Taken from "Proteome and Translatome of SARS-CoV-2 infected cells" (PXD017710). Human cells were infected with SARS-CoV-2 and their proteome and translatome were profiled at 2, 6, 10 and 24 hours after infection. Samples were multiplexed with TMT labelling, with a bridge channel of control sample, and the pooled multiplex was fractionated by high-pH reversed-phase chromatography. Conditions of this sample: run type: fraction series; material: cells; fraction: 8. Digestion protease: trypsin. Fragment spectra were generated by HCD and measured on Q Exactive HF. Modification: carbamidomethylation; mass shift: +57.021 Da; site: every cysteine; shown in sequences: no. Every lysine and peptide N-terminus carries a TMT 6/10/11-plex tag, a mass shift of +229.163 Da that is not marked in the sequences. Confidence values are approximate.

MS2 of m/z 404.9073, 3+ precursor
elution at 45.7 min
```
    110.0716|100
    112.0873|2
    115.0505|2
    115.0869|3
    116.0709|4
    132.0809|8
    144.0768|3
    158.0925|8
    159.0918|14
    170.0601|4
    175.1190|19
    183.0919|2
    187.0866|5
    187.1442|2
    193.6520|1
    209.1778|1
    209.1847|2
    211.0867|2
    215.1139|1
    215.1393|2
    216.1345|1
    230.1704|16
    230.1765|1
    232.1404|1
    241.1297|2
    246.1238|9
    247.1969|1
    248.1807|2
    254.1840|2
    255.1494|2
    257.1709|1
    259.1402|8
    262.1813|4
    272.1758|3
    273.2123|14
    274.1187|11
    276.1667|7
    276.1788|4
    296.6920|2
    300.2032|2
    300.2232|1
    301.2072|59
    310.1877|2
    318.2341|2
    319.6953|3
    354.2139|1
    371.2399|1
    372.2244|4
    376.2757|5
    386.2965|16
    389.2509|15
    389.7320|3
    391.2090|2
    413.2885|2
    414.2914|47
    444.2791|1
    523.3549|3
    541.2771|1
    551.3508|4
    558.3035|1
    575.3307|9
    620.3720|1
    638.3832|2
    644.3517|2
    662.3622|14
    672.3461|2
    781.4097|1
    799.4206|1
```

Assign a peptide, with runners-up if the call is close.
{"AIHSWLTR": 0.99}

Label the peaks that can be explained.
| m/z | ion |
|---|---|
| 110.07 | Imm-H |
| 301.21 | b1 |
| 414.29 | b2 |
| 175.12 | y1 |
| 386.30 | a2 |
| 230.17 | whole tag |
| 389.25 | y3 |
| 273.21 | a1 |
| 662.36 | y5 |
| 159.09 | Imm-W |
| 274.12 | internal SW |
| 575.33 | y4 |
| 246.12 | internal SW-28 |
| 259.14 | y2-17 |
| 158.09 | y1-17 |
| 276.17 | y2 |
| 276.18 | b3(2+) |
| 551.35 | b3 |
| 372.22 | y3-17 |
| 319.70 | b4(2+) |
| 523.35 | a3 |
| 215.14 | internal LT |
| 187.14 | internal LT-28 |
| 391.21 | y6-18(2+) |
| 638.38 | b4 |
| 112.09 | Imm-R-17 |
| 644.35 | y5-18 |
| 620.37 | b4-18 |
| 371.24 | y3-18 |
| 781.41 | y6-18 |
| 558.30 | y4-17 |
| 799.42 | y6 |